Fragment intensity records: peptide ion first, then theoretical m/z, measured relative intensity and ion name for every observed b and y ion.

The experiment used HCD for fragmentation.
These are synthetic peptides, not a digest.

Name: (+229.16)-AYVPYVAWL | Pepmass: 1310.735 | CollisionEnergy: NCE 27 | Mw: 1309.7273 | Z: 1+
#mz	rel_int	annotation
301.207	700	b1
318.181	100	y2
464.271	3000	b2
563.339	10000	b3
660.392	200	b4
748.403	1000	y6
823.455	1400	b5
847.471	100	y7
922.524	1899	b6
993.561	1600	b7
1179.640	200	b8
$$$$

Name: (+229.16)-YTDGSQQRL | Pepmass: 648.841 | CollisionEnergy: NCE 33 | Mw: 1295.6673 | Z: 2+
#mz	rel_int	annotation
132.102	200	y1
288.203	300	y2
393.234	1899	b1
416.262	300	y3
494.281	600	b2
544.320	200	y4
583.294	3301	b8 2+
609.308	9800	b3
631.352	200	y5
666.330	1200	b4
688.374	10000	y6
753.362	2000	b5
803.401	900	y7
881.420	2000	b6
904.448	2600	y8
1009.479	800	b7
$$$$

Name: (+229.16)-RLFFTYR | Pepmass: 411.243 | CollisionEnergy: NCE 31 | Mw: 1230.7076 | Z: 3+
#mz	rel_int	annotation
175.119	7202	y1
193.639	4399	b1 2+
220.119	300	y3 2+
250.181	700	b2 2+
293.653	600	y4 2+
323.716	1200	b3 2+
338.182	3899	y2
367.187	100	y5 2+
386.271	500	b1
397.250	3301	b4 2+
439.230	10000	y3
447.774	5098	b5 2+
529.305	2600	b6 2+
586.298	8799	y4
646.424	400	b3
733.367	2700	y5
793.492	400	b4
846.451	1801	y6
894.540	800	b5
$$$$

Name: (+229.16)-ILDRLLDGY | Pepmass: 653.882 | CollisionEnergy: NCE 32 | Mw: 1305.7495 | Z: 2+
#mz	rel_int	annotation
343.254	454	b1
364.237	454	b4 2+
477.321	454	b6 2+
534.834	10000	b7 2+
571.365	1364	b3
736.399	1364	y6
964.510	909	y8
$$$$